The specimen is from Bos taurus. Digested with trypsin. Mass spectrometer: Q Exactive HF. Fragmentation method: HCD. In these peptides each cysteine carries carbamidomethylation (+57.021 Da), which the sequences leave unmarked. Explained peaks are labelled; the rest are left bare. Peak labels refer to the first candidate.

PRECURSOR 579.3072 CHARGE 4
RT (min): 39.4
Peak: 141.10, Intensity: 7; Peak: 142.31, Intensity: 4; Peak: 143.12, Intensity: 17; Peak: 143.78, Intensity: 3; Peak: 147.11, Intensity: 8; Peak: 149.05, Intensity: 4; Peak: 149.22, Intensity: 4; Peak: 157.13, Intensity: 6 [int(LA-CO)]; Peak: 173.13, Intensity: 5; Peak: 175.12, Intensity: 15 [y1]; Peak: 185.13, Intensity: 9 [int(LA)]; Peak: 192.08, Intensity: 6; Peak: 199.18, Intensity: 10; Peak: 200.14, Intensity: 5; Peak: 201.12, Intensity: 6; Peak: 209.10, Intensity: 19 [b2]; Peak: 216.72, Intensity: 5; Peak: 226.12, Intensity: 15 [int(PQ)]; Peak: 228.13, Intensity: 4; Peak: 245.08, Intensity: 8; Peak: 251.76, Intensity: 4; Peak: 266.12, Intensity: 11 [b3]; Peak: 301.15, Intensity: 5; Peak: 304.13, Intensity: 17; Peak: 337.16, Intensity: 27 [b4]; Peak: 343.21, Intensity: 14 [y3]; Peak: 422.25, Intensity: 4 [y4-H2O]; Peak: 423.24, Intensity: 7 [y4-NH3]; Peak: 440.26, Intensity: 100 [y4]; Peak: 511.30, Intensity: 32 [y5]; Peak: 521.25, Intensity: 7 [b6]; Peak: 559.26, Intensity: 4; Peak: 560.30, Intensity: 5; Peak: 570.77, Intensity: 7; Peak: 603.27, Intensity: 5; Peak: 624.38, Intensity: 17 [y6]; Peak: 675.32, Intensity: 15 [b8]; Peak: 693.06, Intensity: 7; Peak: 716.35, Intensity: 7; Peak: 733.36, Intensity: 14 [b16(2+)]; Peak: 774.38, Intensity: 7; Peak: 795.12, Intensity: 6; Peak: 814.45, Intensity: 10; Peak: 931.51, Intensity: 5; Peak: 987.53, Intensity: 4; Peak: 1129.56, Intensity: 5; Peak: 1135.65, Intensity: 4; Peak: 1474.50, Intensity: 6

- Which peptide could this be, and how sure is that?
  1. AHGAPSPGVLGPHASEPQLAPPAR (confidence 99%)